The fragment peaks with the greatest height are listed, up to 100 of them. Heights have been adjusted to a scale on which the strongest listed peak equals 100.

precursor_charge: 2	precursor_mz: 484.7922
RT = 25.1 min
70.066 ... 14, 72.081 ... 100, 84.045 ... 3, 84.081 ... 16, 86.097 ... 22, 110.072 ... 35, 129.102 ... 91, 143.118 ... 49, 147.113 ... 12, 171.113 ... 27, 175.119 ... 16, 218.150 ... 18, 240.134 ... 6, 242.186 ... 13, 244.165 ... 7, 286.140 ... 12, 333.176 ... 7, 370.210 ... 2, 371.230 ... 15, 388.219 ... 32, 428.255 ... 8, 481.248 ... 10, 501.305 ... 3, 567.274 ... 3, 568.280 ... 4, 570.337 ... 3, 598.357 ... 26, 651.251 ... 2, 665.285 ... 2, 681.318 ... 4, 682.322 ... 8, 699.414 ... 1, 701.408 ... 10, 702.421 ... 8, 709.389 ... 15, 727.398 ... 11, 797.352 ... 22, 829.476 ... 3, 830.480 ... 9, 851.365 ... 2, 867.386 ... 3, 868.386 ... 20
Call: LKEPLPSGK
ID confidence: secure, 99%
Molecular formula: C44H77N11O13 | Monoisotopic mass: 967.5702 Da | Precursor error: -0.4 ppm | Matched intensity: 42% | Cleavages seen: 6 of 8 | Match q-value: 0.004 | Protein's organism: Mus musculus | Neutral mass: 967.570 Da | Residues whose order the peaks leave open: P6-G8
Peak identities:
mz,ion
70.07,immonium P
84.05,immonium E-H2O
84.08,immonium K-NH3
86.10,immonium L/I
129.10,y1-H2O+
147.11,y1+
242.19,b2+
370.21,y4-H2O+
371.23,b3+
388.22,y4+
428.26,y8++
501.31,y5+
598.36,y6+
709.39,y7-H2O+
727.40,y7+

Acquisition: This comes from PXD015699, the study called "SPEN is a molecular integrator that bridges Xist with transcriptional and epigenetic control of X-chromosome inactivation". The sample analysed here came from Mus musculus. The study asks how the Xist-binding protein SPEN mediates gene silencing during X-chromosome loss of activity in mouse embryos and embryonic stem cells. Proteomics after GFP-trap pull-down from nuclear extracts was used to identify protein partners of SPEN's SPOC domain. Conditions of this sample: material: nuclear extract; extract: GFP-trap immunoprecipitate. Proteins were proteolysed with trypsin. MS instrument: Q Exactive HF-X | fragmentation: HCD.